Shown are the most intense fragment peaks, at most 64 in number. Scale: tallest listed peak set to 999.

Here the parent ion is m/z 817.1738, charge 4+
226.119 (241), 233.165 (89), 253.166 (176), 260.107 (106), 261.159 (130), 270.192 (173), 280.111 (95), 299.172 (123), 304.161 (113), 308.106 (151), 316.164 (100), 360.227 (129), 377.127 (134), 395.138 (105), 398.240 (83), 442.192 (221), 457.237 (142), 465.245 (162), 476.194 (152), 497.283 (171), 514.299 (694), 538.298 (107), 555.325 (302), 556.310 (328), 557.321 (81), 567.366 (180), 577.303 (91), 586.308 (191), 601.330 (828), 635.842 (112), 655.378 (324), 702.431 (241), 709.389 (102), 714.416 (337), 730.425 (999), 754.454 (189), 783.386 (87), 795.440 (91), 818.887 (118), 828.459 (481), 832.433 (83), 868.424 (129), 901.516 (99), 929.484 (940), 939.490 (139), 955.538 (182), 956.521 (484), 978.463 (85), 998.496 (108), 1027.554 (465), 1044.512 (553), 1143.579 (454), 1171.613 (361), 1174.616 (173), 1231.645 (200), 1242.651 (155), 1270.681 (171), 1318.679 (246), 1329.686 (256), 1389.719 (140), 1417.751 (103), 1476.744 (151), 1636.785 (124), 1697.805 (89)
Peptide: LRPLSYPQTDVFLVC(+57.02)FSVVDPTSFHNVK [99%]
PTMs: carbamidomethylation on C15 | Chemical formula: C151H229N37O42S | Calculated mass: 3264.6642 Da | Error: +0.6 ppm | Share of listed intensity explained: 54% | Backbone bonds with an ion: 18 of 27 | Neutral mass: 3264.666 Da | Residues whose order the peaks leave open: L1-R2, P3-S5, P7-Q8, T9-D10, T22-F24, N26-K28
Peak annotations: int(PQ) = 226.119 | int(FL-CO) = 233.165 | b2-NH3 = 253.166 | int(VC(+57.02)) = 260.107 | int(FL) = 261.159 | b2 = 270.192 | int(C(+57.02)F-CO) = 280.111 | int(C(+57.02)F) = 308.106 | y3 = 360.227 | int(C(+57.02)FS-H2O) = 377.127 | int(C(+57.02)FS) = 395.138 | int(PQTD) = 442.192 | y8(2+) = 465.245 | y4 = 497.283 | b5 = 567.366 | b10-H2O(2+) = 577.303 | b10(2+) = 586.308 | b11(2+) = 635.842 | a6 = 702.431 | b12(2+) = 709.389 | b6 = 730.425 | y14(2+) = 818.887 | y7 = 832.433 | y15(2+) = 868.424 | y8 = 929.484 | b8 = 955.538 | y17(2+) = 998.496 | y9 = 1044.512 | y10 = 1143.579 | b10 = 1171.613 | y11 = 1242.651 | b11 = 1270.681 | y12 = 1329.686 | b12 = 1417.751 | y13 = 1476.744 | y14 = 1636.785
Further peaks fit a co-eluting peptide: VVAGASAVVFC(+57.02)ASGFAQNLSPIER (3+), giving y2 = 304.161 | b5 = 398.240 | y4 = 514.299 | b7 = 556.310 | y5 = 601.330 | b8 = 655.378 | y6 = 714.416 | y7 = 828.459 | b10 = 901.516 | y8 = 956.521 | y9 = 1027.554 | y10 = 1174.616 | y11 = 1231.645 | y12 = 1318.679 | y13 = 1389.719

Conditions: In terms of species, the sample is from Ectocarpus siliculosus. Conditions of this sample: strain: Ec32; material: histones from isolated nuclei; extract: acid-extracted histones, SDS-PAGE gel band, protease digest. Protease for the digest: trypsin. Precursors were fragmented using HCD; instrument: Q Exactive HF-X.